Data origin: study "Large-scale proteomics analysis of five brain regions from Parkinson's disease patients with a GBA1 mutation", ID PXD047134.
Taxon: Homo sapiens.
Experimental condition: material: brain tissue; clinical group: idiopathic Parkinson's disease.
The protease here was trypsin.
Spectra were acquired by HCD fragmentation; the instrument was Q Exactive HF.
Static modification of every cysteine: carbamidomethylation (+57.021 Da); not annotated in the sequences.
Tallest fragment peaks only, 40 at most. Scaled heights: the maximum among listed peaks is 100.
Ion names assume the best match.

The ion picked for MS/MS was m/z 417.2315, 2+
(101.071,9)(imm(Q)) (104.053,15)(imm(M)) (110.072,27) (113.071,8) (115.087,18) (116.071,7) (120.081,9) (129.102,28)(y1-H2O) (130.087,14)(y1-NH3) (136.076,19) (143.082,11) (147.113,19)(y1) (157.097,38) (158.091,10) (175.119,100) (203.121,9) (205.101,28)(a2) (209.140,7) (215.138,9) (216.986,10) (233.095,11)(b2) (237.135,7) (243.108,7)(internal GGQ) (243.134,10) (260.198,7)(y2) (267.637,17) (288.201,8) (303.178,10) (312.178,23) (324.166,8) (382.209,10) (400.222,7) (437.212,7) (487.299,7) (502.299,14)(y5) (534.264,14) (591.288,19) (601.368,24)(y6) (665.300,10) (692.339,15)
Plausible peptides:
  TMVGGQLK | 0.95
Formula: C35H64N10O11S; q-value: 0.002; Source protein: Complexin-3 (CPLX3, Q8WVH0); Precursor neutral mass: 832.448 Da; Residues the ladder does not order: T1-M2, G4-Q6
Probably mixed in: AATGPFDR (2+, m/z 417.71): 143.08 b2, 175.12 y1, 437.21 y3, 534.26 y4, 591.29 y5, 692.34 y6